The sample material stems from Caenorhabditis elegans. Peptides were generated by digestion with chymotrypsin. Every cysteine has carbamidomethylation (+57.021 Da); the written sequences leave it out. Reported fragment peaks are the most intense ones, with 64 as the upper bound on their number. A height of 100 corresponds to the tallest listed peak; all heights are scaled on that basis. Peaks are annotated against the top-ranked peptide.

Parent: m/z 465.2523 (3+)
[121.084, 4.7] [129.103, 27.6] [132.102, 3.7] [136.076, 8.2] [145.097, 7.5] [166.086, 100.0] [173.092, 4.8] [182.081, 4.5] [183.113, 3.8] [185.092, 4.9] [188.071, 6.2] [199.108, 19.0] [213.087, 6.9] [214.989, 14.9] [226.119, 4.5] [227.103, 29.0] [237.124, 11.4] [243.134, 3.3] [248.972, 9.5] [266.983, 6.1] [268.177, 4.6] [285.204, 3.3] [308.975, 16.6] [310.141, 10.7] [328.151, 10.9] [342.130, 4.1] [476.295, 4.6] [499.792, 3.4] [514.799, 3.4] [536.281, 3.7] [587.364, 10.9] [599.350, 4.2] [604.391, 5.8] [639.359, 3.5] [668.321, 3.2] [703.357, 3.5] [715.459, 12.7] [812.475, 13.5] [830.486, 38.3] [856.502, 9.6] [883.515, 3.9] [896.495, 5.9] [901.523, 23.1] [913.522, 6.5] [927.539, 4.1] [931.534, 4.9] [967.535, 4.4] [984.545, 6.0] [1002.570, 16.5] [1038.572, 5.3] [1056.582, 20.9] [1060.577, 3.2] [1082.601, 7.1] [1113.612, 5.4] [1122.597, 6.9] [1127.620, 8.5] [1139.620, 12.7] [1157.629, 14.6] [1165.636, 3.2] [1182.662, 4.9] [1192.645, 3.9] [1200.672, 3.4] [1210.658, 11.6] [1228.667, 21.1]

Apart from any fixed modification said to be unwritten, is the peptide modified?
The answer is no.

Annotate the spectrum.
166.086 → y1
237.124 → y2
285.204 → b2
587.364 → b5
715.459 → b6
830.486 → b7
927.539 → b8
1056.582 → b9
1157.629 → b10
1228.667 → b11
268.177 → b2-NH3
812.475 → b7-H2O
1038.572 → b9-H2O
1139.620 → b10-H2O
1210.658 → b11-H2O
1200.672 → a11
145.097 → int. TA-CO
173.092 → int. TA
185.092 → int. DP-CO
199.108 → int. PE-CO
213.087 → int. DP
227.103 → int. PE
310.141 → int. PET-H2O
328.151 → int. PET
342.130 → int. DPE

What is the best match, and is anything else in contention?
KRSSKKDPETAF
Confidence in the match: 0.99